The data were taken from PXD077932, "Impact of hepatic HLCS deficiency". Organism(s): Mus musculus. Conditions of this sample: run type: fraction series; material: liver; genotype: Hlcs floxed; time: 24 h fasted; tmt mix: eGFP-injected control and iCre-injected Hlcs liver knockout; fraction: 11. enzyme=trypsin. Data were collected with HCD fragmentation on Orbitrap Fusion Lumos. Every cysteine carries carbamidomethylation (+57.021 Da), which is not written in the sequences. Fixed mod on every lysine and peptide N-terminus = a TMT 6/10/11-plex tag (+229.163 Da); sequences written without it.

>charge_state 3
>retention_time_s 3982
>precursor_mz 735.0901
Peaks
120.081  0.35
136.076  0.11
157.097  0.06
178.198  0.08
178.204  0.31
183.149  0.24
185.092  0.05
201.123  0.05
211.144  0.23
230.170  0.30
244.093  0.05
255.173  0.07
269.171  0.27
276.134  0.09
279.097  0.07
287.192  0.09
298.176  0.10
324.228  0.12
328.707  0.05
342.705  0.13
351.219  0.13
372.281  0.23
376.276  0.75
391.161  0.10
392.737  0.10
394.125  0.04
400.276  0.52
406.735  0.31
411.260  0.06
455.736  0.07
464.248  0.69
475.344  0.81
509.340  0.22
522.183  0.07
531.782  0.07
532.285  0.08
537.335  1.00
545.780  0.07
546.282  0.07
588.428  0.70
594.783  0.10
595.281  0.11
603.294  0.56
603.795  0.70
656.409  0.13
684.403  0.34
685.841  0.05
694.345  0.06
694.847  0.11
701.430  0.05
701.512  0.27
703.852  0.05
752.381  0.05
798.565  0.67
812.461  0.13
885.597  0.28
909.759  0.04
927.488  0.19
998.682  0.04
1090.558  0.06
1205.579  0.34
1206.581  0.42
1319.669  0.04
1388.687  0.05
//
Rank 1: GIHFQDYDISPLLVK
Posterior probability: 0.99
Also possible: -
Molecular formula: C98[13C]8H165N21[15N]2O27
Calculated mass: 2202.2454 Da
Mass error: +1.4 ppm
Share of listed intensity explained: 90%
Backbone bonds with an ion: 14 of 14
Identified fragments:
120.081	imm(F)
136.076	imm(Y)
157.097	int. SP-CO
183.149	int. PL-CO
185.092	int. SP
201.123	int. IS
211.144	int. PL
230.170	intact tag
244.093	int. QD
269.171	b3++
276.134	int. FQ
279.097	int. DY
287.192	b1
298.176	int. ISP
324.228	int. PLL
342.705	b4++
372.281	a2
376.276	y1
391.161	int. FQD
394.125	int. DYD
400.276	b2
406.735	b5++
411.260	int. ISPL
455.736	b6-NH3++
464.248	b6++
475.344	y2
509.340	a3
522.183	int. QDYD
537.335	b3
545.780	b7++
546.282	b7++ isotope
588.428	y3
594.783	b8-NH3++
595.281	b8-NH3++ isotope
603.294	b8++
603.795	b8++ isotope
656.409	a4
684.403	b4
694.345	b10-H2O++
701.512	y4
798.565	y5
812.461	b5
885.597	y6
927.488	b6
998.682	y7
1090.558	b7
1205.579	b8
1206.581	b8 isotope